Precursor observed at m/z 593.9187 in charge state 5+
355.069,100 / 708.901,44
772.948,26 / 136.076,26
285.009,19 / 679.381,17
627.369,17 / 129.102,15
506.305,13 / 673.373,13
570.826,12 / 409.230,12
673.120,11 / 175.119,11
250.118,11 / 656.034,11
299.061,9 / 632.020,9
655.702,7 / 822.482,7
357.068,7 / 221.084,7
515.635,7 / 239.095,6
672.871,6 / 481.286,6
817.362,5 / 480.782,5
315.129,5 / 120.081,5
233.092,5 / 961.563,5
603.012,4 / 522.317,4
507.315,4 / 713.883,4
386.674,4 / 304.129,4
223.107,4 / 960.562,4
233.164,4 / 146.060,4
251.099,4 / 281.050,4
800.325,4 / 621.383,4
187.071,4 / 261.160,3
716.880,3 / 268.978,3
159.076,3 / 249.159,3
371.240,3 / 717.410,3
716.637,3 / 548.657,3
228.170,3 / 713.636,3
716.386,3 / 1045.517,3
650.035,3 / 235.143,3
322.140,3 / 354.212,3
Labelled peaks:
175.119  y1 +R
371.240  y3 +PV
506.305  y10++
570.826  y11++ +E
627.369  y12++ +L
708.901  y13++ +Y
772.948  y14++ +K
515.635  y14+++
822.482  y15++ +V
548.657  y15+++
603.012  y16+++ +Y
632.020  y17+++ +S
655.702  y18+++ +A
679.381  y19+++ +A
817.362  b6
354.212  y3-NH3
250.118  a2
159.076  int. AS
228.170  int. VK
304.129  int. ASY-H2O
322.140  int. ASY
136.076  Imm-Y
656.034  y18+++ M+1
Best candidate: NYGRYYIAASYVKYLESAGARVVPVR
Conf.: 99%
Mods: none
Formula: C137H209N37O37
Monoisotopic mass: 2964.5610 Da
Mass error: -1.3 ppm
Matched intensity: 44%
Species: Homo sapiens
Precursor neutral mass: 2964.557 Da

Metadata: Organism: Homo sapiens. The protease here was trypsin. MS/MS fragmentation: HCD.